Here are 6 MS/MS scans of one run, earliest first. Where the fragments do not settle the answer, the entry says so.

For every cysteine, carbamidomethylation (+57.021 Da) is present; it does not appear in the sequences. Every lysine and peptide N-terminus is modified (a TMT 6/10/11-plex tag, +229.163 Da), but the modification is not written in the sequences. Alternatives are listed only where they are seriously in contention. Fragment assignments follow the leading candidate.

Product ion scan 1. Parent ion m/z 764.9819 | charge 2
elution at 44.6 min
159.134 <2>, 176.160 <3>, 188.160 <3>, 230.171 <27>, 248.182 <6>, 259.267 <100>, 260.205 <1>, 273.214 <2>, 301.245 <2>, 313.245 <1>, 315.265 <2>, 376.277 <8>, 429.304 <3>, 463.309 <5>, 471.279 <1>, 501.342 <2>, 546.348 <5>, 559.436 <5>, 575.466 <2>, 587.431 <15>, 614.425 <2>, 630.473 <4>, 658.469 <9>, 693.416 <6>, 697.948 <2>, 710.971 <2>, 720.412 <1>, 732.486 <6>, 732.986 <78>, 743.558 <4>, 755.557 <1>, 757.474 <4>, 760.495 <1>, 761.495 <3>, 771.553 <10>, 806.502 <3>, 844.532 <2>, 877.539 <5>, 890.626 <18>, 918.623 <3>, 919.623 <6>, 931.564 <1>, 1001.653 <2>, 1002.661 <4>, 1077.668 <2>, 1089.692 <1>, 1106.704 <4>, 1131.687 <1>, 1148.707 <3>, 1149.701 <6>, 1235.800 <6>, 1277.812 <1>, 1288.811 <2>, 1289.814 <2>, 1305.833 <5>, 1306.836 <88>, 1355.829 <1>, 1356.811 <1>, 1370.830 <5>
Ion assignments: 376.277 = y1; 463.309 = y2; 587.431 = b1; 658.469 = b2; 771.553 = b3; 918.623 = b4; 546.348 = y3-CH4SO; 693.416 = y4-CH4SO; 806.502 = y5-CH4SO; 877.539 = y6-CH4SO; 1001.653 = b5-CH4SO; 559.436 = a1; 630.473 = a2; 743.558 = a3; 890.626 = a4; 732.486 = parent-CH4SO(2+); 230.171 = whole tag; 732.986 = parent-CH4SO(2+) iso1; 919.623 = b4 iso1; 1002.661 = b5-CH4SO iso1
Likeliest peptide: KALFM[Oxidation]SK isolated at M+1
Reliability: fair, 80%

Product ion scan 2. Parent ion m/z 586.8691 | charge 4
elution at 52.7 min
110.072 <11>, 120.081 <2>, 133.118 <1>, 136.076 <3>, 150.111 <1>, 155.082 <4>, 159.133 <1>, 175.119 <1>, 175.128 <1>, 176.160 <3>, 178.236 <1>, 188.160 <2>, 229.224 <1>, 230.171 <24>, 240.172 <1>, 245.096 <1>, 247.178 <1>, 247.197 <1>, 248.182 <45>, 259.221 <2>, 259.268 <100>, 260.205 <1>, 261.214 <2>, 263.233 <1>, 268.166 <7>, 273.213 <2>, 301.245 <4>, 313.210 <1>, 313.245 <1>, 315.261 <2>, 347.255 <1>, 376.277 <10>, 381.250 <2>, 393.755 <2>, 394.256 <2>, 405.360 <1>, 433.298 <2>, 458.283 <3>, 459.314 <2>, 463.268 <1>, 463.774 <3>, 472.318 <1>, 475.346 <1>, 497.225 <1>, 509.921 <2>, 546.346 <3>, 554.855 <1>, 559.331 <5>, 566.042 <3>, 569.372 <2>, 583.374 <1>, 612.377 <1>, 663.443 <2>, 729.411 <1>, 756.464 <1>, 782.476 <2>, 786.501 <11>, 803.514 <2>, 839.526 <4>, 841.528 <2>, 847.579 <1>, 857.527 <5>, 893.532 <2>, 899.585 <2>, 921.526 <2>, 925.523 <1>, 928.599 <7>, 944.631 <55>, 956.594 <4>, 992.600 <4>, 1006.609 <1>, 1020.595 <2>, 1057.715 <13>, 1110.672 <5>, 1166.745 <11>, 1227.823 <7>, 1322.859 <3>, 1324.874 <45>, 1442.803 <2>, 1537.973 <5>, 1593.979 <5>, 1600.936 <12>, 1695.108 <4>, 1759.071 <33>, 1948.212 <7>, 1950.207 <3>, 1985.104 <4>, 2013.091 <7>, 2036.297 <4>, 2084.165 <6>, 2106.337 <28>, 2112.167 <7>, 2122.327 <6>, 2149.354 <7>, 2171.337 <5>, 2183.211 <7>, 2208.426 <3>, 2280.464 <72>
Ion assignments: 376.277 = y1; 847.579 = y3; 944.631 = y4; 1057.715 = y5; 1227.823 = y7; 1324.874 = y8; 921.526 = b4; 1020.595 = b5; 559.331 = b6(2+); 893.532 = a4; 992.600 = a5; 268.166 = int(PGI); 381.250 = int(PGIL); 230.171 = whole tag
Likeliest peptide: KGM[Dioxidation]NVPGILPNKK
Reliability: good, 90%
Molecular formula: C94[13C]16H190N22[15N]4O26S | Precursor error: -0.4 ppm | Species: Bacillus subtilis

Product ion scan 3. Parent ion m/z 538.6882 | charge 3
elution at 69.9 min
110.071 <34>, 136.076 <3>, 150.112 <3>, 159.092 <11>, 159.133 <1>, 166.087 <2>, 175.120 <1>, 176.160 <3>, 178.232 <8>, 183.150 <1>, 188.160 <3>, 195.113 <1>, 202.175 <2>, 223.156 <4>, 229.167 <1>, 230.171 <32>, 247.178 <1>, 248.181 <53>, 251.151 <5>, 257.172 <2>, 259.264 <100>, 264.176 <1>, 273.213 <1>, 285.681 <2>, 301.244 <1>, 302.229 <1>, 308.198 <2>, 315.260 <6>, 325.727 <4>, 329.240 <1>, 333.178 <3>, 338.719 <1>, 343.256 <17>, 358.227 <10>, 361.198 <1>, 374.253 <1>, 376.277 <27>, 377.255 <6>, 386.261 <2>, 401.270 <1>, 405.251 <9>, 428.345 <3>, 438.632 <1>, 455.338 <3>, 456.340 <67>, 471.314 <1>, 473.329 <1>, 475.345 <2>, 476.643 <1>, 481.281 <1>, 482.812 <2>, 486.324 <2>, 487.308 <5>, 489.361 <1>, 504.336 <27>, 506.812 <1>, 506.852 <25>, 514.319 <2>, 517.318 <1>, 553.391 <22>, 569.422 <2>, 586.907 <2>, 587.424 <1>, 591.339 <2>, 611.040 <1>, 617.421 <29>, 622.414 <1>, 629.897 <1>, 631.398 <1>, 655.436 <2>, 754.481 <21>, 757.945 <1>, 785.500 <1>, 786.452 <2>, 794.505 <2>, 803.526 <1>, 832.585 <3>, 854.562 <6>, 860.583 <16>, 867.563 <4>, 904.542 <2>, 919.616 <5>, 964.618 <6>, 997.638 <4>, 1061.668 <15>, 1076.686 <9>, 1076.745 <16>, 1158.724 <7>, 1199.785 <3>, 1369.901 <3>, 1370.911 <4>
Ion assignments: 376.277 = y1; 504.336 = y2; 617.421 = y3; 754.481 = y4; 867.563 = y5; 964.618 = y6; 482.812 = y6(2+); 1061.668 = y7; 1158.724 = y8; 343.256 = b1; 456.340 = b2; 553.391 = b3; 860.583 = b6; 997.638 = b7; 486.324 = y2-H2O; 487.308 = y2-NH3; 315.260 = a1; 428.345 = a2; 832.585 = a6; 195.113 = int(PP); 223.156 = int(LH-CO); 251.151 = int(LH); 308.198 = int(IPP); 405.251 = int(IPPP); 110.071 = imm. H; 230.171 = whole tag
Likeliest peptide: LIPPPLHLQK
Reliability: firm, 99%
Molecular formula: C72[13C]8H134N16[15N]2O16 | Precursor error: -0.4 ppm | Species: Bacillus subtilis

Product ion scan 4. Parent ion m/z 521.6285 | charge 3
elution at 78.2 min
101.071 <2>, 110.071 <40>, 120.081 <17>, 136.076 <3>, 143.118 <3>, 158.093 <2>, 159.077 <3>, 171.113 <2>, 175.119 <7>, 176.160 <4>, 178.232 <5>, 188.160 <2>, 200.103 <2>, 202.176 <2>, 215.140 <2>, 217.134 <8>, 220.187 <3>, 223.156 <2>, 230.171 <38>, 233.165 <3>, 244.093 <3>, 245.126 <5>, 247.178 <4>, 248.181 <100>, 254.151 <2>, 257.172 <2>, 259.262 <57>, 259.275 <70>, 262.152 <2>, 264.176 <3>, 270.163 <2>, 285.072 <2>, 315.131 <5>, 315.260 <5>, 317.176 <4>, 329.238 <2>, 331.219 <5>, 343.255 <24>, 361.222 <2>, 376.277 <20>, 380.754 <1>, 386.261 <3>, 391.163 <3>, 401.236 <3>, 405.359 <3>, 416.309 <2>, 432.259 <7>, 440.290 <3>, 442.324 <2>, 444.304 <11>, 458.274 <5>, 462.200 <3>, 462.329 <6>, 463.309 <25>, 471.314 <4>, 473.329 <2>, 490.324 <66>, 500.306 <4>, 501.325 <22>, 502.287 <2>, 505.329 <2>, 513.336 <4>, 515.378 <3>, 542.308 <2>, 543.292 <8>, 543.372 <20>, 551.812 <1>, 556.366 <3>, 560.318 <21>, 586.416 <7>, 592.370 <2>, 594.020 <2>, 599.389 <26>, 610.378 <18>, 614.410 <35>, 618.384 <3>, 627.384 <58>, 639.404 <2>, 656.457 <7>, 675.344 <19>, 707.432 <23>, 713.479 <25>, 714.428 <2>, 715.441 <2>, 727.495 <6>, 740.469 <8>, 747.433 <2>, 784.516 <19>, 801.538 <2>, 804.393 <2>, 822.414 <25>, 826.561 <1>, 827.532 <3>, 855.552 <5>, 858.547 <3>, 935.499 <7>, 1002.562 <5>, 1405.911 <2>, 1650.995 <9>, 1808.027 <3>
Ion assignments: 175.119 = y1; 262.152 = y2; 361.222 = y3; 432.259 = y4; 560.318 = y5; 675.344 = y6; 822.414 = y7; 935.499 = y8; 343.255 = b1; 490.324 = b2; 627.384 = b3; 740.469 = b4; 1002.562 = b6; 158.093 = y1-NH3; 245.126 = y2-NH3; 542.308 = y5-H2O; 543.292 = y5-NH3; 315.260 = a1; 462.329 = a2; 599.389 = a3; 315.131 = int(DQA); 391.163 = int(FDQ); 462.200 = int(FDQA); 101.071 = imm. Q; 110.071 = imm. H; 120.081 = imm. F; 230.171 = whole tag
Likeliest peptide: LFHLFDQAVSR isolated at M+1
Reliability: firm, 99%
Molecular formula: C70[13C]4H113N18[15N]O18 | Species: Bacillus subtilis

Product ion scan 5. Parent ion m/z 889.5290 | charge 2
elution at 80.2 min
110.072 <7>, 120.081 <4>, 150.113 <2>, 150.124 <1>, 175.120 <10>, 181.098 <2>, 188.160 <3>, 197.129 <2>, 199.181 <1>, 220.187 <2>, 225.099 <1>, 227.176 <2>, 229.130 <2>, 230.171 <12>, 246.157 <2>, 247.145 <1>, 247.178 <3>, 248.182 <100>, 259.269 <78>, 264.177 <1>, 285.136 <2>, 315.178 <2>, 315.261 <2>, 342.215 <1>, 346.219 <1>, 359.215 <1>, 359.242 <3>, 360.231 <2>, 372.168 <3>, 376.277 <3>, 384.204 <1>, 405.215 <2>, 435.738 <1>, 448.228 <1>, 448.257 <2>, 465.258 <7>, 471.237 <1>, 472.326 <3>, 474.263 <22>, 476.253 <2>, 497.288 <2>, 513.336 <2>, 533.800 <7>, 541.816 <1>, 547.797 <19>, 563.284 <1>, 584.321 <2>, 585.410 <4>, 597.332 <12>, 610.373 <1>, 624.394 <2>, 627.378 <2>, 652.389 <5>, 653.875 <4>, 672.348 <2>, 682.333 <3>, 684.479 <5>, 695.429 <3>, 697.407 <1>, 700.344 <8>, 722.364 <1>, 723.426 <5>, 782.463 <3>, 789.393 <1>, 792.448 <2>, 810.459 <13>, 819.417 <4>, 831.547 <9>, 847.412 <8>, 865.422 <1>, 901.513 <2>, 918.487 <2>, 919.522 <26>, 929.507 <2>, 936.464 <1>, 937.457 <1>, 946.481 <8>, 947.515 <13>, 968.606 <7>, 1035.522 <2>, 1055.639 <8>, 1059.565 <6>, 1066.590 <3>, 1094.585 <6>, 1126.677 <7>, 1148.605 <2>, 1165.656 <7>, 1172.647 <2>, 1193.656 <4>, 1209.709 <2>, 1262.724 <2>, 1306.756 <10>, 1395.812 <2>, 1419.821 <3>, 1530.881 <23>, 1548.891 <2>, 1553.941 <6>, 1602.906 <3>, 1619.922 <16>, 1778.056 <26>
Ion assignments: 175.120 = y1; 246.157 = y2; 359.242 = y3; 472.326 = y4; 585.410 = y5; 684.479 = y6; 831.547 = y7; 968.606 = y8; 1055.639 = y9; 1126.677 = y10; 652.389 = b4; 723.426 = b5; 810.459 = b6; 947.515 = b7; 474.263 = b7(2+); 1094.585 = b8; 547.797 = b8(2+); 1193.656 = b9; 597.332 = b9(2+); 653.875 = b10(2+); 1419.821 = b11; 229.130 = y2-NH3; 342.215 = y3-NH3; 1209.709 = y11-H2O; 792.448 = b6-H2O; 929.507 = b7-H2O; 465.258 = b7-H2O(2+); 624.394 = a4; 695.429 = a5; 782.463 = a6; 919.522 = a7; 1066.590 = a8; 1165.656 = a9; 1778.056 = parent; 360.231 = int(FVL); 372.168 = int(SHF); 384.204 = int(HFV); 471.237 = int(SHFV); 497.288 = int(HFVL); 110.072 = imm. H; 120.081 = imm. F; 230.171 = whole tag
Likeliest peptide: Q[Ammonia-loss]LPTASHFVLILAR
Reliability: fair, 70%

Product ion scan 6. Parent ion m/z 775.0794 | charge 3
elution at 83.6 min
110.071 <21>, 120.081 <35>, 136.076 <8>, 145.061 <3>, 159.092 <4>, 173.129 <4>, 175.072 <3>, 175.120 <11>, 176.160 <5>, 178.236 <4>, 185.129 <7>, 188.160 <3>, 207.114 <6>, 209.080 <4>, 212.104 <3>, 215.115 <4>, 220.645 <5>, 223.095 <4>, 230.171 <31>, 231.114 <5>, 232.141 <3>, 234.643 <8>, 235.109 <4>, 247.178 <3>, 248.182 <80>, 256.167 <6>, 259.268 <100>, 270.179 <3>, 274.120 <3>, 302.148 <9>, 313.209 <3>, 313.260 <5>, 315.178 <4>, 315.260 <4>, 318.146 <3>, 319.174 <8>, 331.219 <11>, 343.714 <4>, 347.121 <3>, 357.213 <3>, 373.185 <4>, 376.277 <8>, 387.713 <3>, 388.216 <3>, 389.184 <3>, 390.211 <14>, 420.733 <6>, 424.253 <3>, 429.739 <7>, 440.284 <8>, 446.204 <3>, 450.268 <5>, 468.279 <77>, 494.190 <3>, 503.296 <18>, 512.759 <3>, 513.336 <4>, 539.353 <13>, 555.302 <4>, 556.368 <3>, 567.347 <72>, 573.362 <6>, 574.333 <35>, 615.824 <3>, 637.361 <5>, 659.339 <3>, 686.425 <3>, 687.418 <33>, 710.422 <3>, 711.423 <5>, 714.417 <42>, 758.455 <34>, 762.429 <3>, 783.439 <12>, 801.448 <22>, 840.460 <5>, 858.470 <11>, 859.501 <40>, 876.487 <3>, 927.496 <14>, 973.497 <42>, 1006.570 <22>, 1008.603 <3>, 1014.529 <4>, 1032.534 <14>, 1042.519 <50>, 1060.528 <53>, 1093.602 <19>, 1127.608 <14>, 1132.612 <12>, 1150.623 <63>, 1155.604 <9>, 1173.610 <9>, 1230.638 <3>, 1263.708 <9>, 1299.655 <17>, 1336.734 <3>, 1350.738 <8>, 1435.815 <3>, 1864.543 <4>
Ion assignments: 175.120 = y1; 232.141 = y2; 319.174 = y3; 390.211 = y4; 503.296 = y5; 574.333 = y6; 687.418 = y7; 758.455 = y8; 859.501 = y9; 1006.570 = y10; 1093.602 = y11; 1150.623 = y12; 1263.708 = y13; 1350.738 = y14; 331.219 = b1; 468.279 = b2; 234.643 = b2(2+); 567.347 = b3; 714.417 = b4; 801.448 = b5; 858.470 = b6; 429.739 = b6(2+); 973.497 = b7; 1060.528 = b8; 1173.610 = b9; 1230.638 = b10; 615.824 = b10(2+); 659.339 = b11(2+); 215.115 = y2-NH3; 302.148 = y3-NH3; 373.185 = y4-NH3; 1132.612 = y12-H2O; 450.268 = b2-H2O; 783.439 = b5-H2O; 840.460 = b6-H2O; 420.733 = b6-H2O(2+); 1042.519 = b8-H2O; 1155.604 = b9-H2O; 1299.655 = b11-H2O; 440.284 = a2; 539.353 = a3; 686.425 = a4; 1032.534 = a8; 145.061 = int(SG); 185.129 = int(AL); 207.114 = int(FS-CO); 235.109 = int(FS); 256.167 = int(ALA); 347.121 = int(SGN[Deamidated]S); 357.213 = int(TALA); 110.071 = imm. H; 120.081 = imm. F; 230.171 = whole tag
Likeliest peptide: THVFSGN[Deamidated]SIGSFTALALASGR
Reliability: firm, 99%
Molecular formula: C100[13C]4H164N27[15N]O32 | Precursor error: -0.3 ppm | Species: Bacillus subtilis

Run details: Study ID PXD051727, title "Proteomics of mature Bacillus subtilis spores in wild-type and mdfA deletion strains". Species: Bacillus subtilis PY79. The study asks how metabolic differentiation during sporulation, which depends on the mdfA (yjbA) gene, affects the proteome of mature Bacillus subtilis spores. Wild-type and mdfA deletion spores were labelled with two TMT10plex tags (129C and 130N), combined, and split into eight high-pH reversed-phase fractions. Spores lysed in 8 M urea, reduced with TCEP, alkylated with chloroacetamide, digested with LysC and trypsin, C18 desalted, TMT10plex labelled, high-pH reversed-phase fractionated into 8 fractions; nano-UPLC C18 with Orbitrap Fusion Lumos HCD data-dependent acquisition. Sample conditions: strain: PY79; material: mature spores; extract: high pH reversed-phase peptide fraction; fraction: 8. Enzymatic digestion was performed using trypsin.